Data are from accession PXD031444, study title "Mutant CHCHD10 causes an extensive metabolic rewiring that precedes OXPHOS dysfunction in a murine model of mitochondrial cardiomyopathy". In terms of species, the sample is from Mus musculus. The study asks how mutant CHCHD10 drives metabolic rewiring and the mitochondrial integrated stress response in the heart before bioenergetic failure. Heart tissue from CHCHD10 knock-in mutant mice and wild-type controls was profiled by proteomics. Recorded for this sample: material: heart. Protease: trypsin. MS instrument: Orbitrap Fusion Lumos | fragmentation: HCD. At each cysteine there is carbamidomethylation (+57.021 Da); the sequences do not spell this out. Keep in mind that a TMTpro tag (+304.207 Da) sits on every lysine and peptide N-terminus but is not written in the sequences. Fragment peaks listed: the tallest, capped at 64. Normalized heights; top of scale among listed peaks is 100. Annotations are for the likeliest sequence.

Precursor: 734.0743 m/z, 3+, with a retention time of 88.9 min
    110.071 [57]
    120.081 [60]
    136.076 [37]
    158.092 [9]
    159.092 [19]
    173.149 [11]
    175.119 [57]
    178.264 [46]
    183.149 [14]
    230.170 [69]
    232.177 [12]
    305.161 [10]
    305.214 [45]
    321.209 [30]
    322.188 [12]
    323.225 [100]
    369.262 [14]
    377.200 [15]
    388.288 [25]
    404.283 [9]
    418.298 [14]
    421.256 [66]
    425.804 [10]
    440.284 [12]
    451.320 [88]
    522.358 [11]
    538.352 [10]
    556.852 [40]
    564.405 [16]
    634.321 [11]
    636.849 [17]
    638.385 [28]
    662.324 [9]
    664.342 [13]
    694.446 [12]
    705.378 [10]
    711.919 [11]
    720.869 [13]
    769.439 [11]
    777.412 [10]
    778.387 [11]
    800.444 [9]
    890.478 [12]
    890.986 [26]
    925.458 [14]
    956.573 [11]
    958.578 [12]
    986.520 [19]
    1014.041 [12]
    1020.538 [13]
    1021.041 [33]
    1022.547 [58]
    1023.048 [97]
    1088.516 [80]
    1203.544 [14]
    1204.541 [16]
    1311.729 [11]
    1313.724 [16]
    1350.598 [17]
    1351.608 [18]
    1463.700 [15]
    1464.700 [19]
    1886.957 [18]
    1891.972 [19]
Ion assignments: 175.12 y1 | 322.19 y2 | 421.26 y3 | 664.34 y5 | 778.39 y6 | 925.46 y7 | 1088.52 y8 | 1203.54 y9 | 1463.70 y11 | 369.26 b1 2+ | 425.80 b2 2+ | 556.85 b4 2+ | 638.39 b5 2+ | 711.92 b6 2+ | 890.48 b9 2+ | 158.09 y1-NH3 | 305.16 y2-NH3 | 120.08 imm(F) | 136.08 imm(Y) | 305.21 intact tag | 890.99 b9 2+ M+1 | 1204.54 y9 M+1 | 1464.70 y11 M+1
Peptide: KLFDYFNQDVFR
Confidence: 99%
PTMs: only the fixed ones; Monoisotopic mass: 2199.1974 Da; Intensity explained: 38%; From protein: Inositol polyphosphate-5-phosphatase A (Inpp5a, Q7TNC9); Residues: 284-295; Measured neutral mass: 2199.201 Da